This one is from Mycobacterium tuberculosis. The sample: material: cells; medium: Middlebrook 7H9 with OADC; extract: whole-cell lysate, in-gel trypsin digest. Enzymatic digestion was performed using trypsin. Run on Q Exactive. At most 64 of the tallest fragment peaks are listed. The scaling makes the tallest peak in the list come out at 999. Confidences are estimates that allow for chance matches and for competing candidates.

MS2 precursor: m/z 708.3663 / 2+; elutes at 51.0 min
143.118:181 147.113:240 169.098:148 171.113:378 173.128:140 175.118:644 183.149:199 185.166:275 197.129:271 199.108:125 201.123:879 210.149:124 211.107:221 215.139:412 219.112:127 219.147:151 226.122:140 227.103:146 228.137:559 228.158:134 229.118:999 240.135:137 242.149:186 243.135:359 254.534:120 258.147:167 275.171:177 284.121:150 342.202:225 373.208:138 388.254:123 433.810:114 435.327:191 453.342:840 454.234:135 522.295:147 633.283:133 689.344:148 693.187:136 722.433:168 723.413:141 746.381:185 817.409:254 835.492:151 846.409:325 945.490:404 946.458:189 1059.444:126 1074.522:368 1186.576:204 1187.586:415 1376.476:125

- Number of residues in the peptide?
  Number of residues: 12.

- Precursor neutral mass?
  That works out to 1414.718 Da: (m/z − 1.00728) × 2.

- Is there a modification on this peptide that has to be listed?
  Nope.

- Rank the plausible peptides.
  #1 VEIEVDDDLIQK [99%]

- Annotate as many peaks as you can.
  229.118 [b2]; 201.123 [a2]; 945.490 [y8]; 1074.522 [y9]; 846.409 [y7]; 147.113 [y1]; 342.202 [b3]; 211.107 [b2-H2O]; 275.171 [y2]; 258.147 [y2-NH3]; 388.254 [y3]

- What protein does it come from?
  Uncharacterized protein Rv0634A (Rv0634A, P9WKS5), residues 18 to 29.

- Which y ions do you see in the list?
  y1, y2, y3, y7, y8 and y9.

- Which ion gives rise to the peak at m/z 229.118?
  The identity of the m/z 229.118 peak is b2: the first 2 residues (VE), charge 1+.